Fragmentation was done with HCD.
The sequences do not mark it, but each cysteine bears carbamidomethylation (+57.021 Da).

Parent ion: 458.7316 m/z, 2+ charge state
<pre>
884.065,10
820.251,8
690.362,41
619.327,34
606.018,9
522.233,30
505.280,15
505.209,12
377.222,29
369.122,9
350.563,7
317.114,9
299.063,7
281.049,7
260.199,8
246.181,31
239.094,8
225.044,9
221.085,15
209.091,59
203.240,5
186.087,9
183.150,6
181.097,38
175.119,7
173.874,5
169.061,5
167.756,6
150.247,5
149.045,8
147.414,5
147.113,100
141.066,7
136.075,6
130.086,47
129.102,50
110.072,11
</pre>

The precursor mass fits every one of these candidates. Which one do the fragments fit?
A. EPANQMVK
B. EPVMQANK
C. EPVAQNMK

A

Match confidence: confident, 99%
Assignments:
147.113 → y1
209.091 → b2-18
129.102 → y1-18
130.086 → y1-17
690.362 → y6
619.327 → y5
246.181 → y2
522.233 → b5-18
377.222 → y3
505.280 → y4
186.087 → int. AN